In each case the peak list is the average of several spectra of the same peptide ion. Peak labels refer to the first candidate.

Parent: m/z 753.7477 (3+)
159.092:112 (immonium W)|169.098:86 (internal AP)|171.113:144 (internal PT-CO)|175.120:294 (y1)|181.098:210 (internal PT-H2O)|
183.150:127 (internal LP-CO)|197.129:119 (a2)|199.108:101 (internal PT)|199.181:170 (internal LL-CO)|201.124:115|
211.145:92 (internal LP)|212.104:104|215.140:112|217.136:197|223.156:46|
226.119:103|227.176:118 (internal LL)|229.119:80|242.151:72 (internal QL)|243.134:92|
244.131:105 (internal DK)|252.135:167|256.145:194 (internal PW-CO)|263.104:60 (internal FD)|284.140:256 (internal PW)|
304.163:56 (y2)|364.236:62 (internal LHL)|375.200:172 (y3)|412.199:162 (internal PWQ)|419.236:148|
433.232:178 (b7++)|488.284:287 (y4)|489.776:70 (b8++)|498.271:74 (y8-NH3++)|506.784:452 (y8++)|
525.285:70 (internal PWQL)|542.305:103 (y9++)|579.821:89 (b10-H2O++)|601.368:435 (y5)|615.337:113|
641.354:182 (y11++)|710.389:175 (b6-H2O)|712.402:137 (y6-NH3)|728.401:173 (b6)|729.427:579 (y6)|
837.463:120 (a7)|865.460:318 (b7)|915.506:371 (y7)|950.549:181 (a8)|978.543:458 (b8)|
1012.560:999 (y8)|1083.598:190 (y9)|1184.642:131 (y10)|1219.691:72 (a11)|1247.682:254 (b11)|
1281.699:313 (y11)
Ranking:
* Q(-17.03)LFDKLHLPTAPWQLLAER: 99%
PTMs: cyclisation to pyroglutamate on Q1; Monoisotopic mass: 2258.2212 Da; Matched intensity: 88%; Bond coverage: 13 of 18; Species: Escherichia coli; Order not fixed by the main ion series: Q1-L6

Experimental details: Organism of origin: Escherichia coli. Ions fragmented via HCD.